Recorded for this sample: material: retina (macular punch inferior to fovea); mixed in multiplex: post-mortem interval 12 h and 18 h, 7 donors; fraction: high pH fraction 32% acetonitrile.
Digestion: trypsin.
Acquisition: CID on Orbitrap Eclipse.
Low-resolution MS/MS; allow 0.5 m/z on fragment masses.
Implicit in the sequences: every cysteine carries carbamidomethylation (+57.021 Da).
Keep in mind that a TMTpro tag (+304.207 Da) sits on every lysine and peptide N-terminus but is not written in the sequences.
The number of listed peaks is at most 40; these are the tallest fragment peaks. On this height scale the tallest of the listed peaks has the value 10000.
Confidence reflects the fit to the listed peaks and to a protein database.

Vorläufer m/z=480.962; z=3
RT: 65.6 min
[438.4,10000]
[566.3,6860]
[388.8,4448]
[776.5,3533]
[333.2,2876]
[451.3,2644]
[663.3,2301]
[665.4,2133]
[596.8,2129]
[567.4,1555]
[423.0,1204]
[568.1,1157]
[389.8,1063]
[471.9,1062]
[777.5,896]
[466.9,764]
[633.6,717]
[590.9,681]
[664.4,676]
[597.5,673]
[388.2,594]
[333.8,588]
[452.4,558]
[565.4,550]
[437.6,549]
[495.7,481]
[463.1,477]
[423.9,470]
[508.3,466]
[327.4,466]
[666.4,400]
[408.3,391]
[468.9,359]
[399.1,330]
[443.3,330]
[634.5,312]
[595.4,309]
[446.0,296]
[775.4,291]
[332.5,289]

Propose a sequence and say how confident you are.
1. WTAIVDK - firm

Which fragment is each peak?
mz,ion
451.3,y1 +K
566.3,y2 +D
665.4,y3 +V
333.2,y3++
663.3,b3 +WTA
776.5,b4 +I
388.8,b4++
438.4,b5++ +V
495.7,b6++ +D
452.4,y1 isotope
567.4,y2 isotope
664.4,b3 isotope
666.4,y3 isotope
777.5,b4 isotope

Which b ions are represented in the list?
b3, b4, b5 and b6.